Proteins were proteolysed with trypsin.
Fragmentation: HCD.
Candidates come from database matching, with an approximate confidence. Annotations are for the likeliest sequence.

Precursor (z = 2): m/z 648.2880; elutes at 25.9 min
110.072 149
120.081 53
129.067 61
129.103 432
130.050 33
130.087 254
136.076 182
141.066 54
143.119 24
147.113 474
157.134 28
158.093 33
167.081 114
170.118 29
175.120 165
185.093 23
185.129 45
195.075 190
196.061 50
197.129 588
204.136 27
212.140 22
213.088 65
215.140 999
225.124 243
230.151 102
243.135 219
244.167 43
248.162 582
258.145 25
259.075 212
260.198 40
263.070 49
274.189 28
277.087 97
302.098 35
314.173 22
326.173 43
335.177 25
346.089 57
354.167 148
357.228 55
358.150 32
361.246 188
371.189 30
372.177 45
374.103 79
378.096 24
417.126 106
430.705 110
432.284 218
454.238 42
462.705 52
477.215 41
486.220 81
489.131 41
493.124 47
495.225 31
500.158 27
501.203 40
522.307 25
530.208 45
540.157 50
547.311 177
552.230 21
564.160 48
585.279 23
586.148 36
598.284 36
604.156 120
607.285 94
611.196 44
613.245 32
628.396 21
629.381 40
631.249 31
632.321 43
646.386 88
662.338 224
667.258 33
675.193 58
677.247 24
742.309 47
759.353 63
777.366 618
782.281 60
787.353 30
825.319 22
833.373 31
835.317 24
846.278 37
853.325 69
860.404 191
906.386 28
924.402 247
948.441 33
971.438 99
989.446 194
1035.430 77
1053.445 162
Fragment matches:
ion	m/z
y1-18	129.103
y1-17	130.087
y1	147.113
internal AL-28	157.134
internal AL	185.129
a2	215.140
b2-18	225.124
y2-18	230.151
b2	243.135
y2	248.162
internal EM[Oxidation]-18	259.075
internal M[Oxidation]D	263.070
internal EM[Oxidation]	277.087
internal DDA	302.098
internal DDD	346.089
b3-18	354.167
y3	361.246
b3	372.177
internal M[Oxidation]DD	378.096
internal DDDA	417.126
y8-64^2	430.705
y4	432.284
y8^2	462.705
internal M[Oxidation]DDD	493.124
b4-18	501.203
y5	547.311
y6	662.338
y7-18	759.353
y7	777.366
b7-18	846.278
y8-64	860.404
y8-18	906.386
y8	924.402
y9-64	989.446
y9-18	1035.430
y9	1053.445
Interpretation: ELEM[Oxidation]DDDALTK
Estimated probability: 0.99
Mods: oxidation on M4
Elemental formula: C52H86N12O24S
Theoretical neutral mass: 1294.5599 Da
Precursor mass error: +1.2 ppm
Share of listed intensity explained: 64%
Bond coverage: 9 of 10